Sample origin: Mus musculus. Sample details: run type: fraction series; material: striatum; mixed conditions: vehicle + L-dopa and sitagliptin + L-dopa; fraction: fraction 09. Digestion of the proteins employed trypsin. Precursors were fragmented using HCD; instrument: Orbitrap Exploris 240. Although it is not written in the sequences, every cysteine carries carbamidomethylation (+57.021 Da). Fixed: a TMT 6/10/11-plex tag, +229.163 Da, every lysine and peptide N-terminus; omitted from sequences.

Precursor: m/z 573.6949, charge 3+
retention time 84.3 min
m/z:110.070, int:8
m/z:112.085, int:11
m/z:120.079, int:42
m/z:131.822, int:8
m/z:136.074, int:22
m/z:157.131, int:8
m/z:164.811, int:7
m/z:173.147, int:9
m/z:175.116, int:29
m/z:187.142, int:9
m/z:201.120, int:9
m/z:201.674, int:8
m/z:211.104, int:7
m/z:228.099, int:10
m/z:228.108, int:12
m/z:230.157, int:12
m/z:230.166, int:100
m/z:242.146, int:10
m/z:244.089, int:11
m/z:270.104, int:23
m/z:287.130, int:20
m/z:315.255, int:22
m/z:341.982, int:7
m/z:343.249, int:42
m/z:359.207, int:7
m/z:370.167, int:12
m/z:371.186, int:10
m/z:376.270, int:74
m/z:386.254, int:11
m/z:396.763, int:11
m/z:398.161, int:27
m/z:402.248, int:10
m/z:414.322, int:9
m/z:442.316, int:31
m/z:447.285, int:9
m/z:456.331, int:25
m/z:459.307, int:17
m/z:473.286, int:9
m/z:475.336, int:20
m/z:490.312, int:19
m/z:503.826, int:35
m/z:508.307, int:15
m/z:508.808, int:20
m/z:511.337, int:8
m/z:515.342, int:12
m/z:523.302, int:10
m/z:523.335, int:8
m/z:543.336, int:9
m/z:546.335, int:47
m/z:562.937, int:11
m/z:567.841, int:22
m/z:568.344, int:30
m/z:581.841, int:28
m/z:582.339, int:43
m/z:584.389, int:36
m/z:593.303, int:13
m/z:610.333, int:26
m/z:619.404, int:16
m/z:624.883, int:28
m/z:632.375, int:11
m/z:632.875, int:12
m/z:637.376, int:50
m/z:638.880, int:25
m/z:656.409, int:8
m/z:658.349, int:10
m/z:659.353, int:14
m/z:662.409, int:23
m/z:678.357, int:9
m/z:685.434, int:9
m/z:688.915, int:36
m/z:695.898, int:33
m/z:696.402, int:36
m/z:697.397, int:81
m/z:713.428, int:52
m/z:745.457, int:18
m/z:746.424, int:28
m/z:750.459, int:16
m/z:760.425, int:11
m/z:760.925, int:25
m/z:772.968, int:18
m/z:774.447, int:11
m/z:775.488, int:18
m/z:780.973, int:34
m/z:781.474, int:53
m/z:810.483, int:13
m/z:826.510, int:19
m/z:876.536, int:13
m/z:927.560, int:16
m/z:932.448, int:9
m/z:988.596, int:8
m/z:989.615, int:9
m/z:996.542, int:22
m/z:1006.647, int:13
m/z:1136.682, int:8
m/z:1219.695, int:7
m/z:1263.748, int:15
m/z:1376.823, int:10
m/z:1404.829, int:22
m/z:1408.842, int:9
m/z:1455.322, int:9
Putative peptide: IIQELTIFKR
Posterior probability: 0.99
Modified residues: only the fixed ones
Chemical formula: C75[13C]8H141N17[15N]2O19
Monoisotopic mass: 1718.0860 Da
Matched intensity: 35%
Bond coverage: 7 of 9
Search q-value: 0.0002
From protein: Sacsin (Sacs, Q9JLC8)
Precursor neutral mass: 1718.063 Da
Fragment matches:
  112.09 imm(R-NH3)
  120.08 imm(F)
  175.12 y1
  230.17 whole tag
  315.26 a1
  343.25 b1
  371.19 IQE internal
  396.76 y4 2+
  447.29 y5 2+
  456.33 b2
  503.83 y6 2+
  515.34 y2-NH3
  568.34 y7 2+
  584.39 b3
  632.38 y8 2+
  632.88 y8 2+ isotope
  662.41 y3-NH3
  685.43 a4
  688.92 y9 2+
  696.40 b4-NH3
  713.43 b4
  775.49 y4-NH3
  826.51 b5
  876.54 y5-NH3
  927.56 b6
  989.62 y6-NH3
  1006.65 y6
  1263.75 y8
  1376.82 y9